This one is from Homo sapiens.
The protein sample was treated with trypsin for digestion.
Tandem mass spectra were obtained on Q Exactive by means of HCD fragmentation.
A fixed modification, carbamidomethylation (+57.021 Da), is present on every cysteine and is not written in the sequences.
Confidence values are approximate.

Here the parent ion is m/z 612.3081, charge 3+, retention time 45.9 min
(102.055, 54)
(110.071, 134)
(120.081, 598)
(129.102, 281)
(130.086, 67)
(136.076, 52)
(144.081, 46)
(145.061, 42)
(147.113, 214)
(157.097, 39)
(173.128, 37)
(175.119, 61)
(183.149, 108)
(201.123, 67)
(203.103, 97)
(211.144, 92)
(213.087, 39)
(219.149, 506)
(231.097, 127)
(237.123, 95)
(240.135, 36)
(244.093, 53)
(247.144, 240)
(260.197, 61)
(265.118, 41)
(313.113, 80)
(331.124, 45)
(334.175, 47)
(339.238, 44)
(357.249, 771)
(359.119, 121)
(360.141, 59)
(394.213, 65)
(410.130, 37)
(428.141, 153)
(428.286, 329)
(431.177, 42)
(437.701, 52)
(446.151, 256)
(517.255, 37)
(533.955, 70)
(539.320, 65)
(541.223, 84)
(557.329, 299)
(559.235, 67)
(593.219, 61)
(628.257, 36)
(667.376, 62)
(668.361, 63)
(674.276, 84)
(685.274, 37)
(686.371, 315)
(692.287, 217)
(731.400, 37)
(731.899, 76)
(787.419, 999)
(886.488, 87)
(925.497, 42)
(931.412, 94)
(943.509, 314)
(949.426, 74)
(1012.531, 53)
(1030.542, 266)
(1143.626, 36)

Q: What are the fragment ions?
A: Imm-E = 102.06, Imm-F = 120.08, y1-H2O = 129.10, y1-NH3 = 130.09, int SG = 145.06, y1 = 147.11, int GV = 157.10, int LS-CO = 173.13, int PL-CO = 183.15, int LS = 201.12, int TE-CO = 203.10, int PL = 211.14, int TE-H2O = 213.09, a2 = 219.15, int TE = 231.10, int N(deam)GA = 244.09, b2 = 247.14, y2 = 260.20, int SN(deam)GA = 331.12, b3 = 334.18, y3-H2O = 339.24, y3 = 357.25, int N(deam)GAD = 359.12, int TEE = 360.14, y7^2 = 394.21, y4 = 428.29, int TEEA = 431.18, y5-H2O = 539.32, y5 = 557.33, y6-H2O = 668.36, b7-H2O = 674.28, y6 = 686.37, b7 = 692.29, y7 = 787.42, y8 = 886.49, y9-H2O = 925.50, b10-H2O = 931.41, y9 = 943.51, b10 = 949.43, y10-H2O = 1012.53, y10 = 1030.54, y11 = 1143.63

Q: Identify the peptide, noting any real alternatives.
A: VFSN(deam)GADLSGVTEEAPLK
Confidence in the match: high
Close rivals: none

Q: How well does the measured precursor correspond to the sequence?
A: By calculation the m/z is 612.3072, which means an error of +1.5 ppm.

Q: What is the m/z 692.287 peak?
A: m/z 692.287 is assigned as b7, that is, the first 7 residues (VFSNGAD), charge 1+.

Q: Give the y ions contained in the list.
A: y1, y2, y3, y4, y5, y6, y7, y8, y9, y10 and y11.